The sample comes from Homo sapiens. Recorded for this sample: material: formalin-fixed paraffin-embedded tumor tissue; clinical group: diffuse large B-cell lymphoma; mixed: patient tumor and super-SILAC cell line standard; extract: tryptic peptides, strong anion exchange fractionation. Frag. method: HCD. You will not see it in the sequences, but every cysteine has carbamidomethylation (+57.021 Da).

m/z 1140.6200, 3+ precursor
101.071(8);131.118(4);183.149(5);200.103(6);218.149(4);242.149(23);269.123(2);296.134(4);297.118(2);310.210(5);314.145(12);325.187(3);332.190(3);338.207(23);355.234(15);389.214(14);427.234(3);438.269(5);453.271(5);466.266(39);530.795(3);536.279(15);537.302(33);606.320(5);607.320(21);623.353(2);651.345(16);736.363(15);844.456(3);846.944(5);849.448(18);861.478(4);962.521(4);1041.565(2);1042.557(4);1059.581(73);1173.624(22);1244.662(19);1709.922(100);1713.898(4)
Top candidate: (carb)-ISKVSGGGEKVQHVKDIILQSNPLLEAFGNAK (confidence 90%)
Modified residues: carbamylation on the N-terminus
Chemical formula: C151H251N43O47
Theoretical neutral mass: 3418.8573 Da
Precursor error: -5.6 ppm
From protein: Unconventional myosin-If (MYO1F, O00160)
Location: 127-158
Species: Homo sapiens
Neutral mass: 3418.838 Da
Residues the ladder does not order: I1-D16, I17-S21, A31-K32
Fragment ions: y2+ at 218.15, y3+ at 332.19, y4+ at 389.21, y5+ at 536.28, y6+ at 607.32, y7+ at 736.36, y8+ at 849.45, y9+ at 962.52, y10+ at 1059.58, y11+ at 1173.62, b16++ at 846.94, y10-H2O+ at 1041.57, y10-NH3+ at 1042.56, internal-NPL at 325.19, internal-ILQ at 355.23, internal-NPLL at 438.27, internal-PLLE at 453.27, immonium Q at 101.07